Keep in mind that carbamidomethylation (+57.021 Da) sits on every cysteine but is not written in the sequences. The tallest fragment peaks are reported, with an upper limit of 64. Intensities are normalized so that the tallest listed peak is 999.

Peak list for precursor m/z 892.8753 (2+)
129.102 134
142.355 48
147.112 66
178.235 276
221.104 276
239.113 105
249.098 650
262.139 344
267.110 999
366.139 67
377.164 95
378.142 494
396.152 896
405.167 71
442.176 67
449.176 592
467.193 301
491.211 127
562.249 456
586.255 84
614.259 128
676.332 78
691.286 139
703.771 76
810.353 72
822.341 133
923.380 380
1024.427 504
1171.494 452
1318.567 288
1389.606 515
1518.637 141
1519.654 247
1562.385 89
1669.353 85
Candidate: EHEAFFTTMEANDDK
Conf.: almost certain
Chemical formula: C76H109N19O29S; Theoretical neutral mass: 1783.7359 Da; Share of listed intensity explained: 85%; Bond coverage: 13 of 14; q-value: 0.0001; Protein: Spectrin beta chain (LOC113495669, A0A7E5VQ84); Protein positions: 1210-1224; Residues the ladder does not order: E1-H2
Peak assignments:
147.112,y1
262.139,y2
377.164,y3
491.211,y4
562.249,y5
691.286,y6
822.341,y7
923.380,y8
1024.427,y9
1171.494,y10
586.255,y10²⁺
1318.567,y11
1389.606,y12
1518.637,y13
267.110,b2
396.152,b3
467.193,b4
614.259,b5
129.102,y1-H2O
249.098,b2-H2O
378.142,b3-H2O
449.176,b4-H2O
239.113,a2

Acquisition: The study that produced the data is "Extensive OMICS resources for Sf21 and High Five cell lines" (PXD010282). The study's record names Spodoptera frugiperda and Trichoplusia ni. Experimental condition: strain: High Five; material: cells; extract: tryptic peptides, high pH reversed-phase prefractionated; method: MaxQuant Andromeda peak list, HCD FTMS. Proteolysis was carried out with trypsin. The peak lists were processed by MaxQuant, which moves fragments of known charge to their 1+ m/z.